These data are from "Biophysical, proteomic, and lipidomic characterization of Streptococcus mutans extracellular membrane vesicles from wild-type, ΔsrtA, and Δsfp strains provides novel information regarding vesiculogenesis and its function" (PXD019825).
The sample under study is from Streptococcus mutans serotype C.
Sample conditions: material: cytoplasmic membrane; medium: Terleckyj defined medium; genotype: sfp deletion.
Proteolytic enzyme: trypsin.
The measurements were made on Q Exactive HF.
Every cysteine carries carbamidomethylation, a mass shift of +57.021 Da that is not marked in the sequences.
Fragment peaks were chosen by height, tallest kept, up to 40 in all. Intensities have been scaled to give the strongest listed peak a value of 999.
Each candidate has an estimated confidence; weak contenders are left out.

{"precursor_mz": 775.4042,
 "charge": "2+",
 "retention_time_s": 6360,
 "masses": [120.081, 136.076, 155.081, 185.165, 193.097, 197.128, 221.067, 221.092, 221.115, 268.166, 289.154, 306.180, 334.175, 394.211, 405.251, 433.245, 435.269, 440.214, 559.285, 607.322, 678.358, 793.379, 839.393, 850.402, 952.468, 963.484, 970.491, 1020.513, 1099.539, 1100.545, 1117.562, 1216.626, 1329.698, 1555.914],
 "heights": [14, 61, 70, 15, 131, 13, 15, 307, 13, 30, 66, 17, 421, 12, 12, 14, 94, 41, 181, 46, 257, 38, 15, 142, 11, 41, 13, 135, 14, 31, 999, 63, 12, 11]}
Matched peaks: 435.269: y3 | 607.322: y5 | 678.358: y6 | 793.379: y7 | 850.402: y8 | 963.484: y9 | 1020.513: y10 | 1117.562: y11 | 559.285: y11^2 | 1216.626: y12 | 1329.698: y13 | 221.092: b2 | 334.175: b3 | 433.245: b4 | 1099.539: y11-H2O | 1100.545: y11-NH3 | 193.097: a2 | 306.180: a3 | 405.251: a4 | 155.081: int PG | 197.128: int VP | 268.166: int PGL | 440.214: int PGLGD | 120.081: imm(F) | 136.076: imm(Y)
Match: GYIVPGLGDAGDRLF
Reliability: high, 99%
PTMs: none
Molecular formula: C71H108N18O21
Protein match: Uracil phosphoribosyltransferase (upp, Q8DST6)
Organism: Streptococcus mutans
Specificity: one end was not made by the enzyme
Order not fixed by the main ion series: G1-Y2, G11-D12, R13-F15